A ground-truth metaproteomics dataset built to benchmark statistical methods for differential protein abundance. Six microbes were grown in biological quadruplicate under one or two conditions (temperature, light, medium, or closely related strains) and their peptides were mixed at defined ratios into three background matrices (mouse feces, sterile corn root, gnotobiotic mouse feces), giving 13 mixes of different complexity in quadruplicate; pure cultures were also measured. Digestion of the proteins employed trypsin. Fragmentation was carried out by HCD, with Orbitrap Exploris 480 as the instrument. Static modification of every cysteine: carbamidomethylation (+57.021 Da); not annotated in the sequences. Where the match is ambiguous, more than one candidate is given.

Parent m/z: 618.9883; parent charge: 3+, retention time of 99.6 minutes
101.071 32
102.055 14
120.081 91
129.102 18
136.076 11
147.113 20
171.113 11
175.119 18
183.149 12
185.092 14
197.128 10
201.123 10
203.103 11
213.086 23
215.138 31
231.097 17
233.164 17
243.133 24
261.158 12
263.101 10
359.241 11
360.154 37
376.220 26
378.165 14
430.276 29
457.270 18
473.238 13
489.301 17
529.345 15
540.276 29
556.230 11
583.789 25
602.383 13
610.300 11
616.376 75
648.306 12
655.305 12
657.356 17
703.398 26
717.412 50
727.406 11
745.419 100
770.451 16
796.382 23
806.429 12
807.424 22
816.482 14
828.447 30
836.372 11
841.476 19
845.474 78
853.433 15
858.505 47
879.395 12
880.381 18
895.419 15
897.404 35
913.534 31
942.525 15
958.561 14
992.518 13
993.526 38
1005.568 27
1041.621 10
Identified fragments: 101.071 Imm-Q; 129.102 y1-H2O; 147.113 y1; 376.220 y3; 489.301 y4; 540.276 int. PTQVN; 556.230 b6; 602.383 y5; 655.305 b7; 717.412 y6; 828.447 y7-NH3; 845.474 y7; 879.395 b9-H2O; 880.381 b9-NH3; 897.404 b9; 958.561 y8
First choice: GDGPTQVNQIQDLLTQK
Est. probability: 0.99
PTMs: none
Explained intensity: 28%
Bond coverage: 9 of 16
Measured neutral mass: 1853.943 Da
Order not shown by the fragments: G1-Q6, N8-Q9, T15-Q16
Probable second peptide in the scan: KGTALADIATPLGIAVESK [z=3] - 657.356 b7; 703.398 y7; 816.482 y8; 841.476 b9; 913.534 y9; 942.525 b10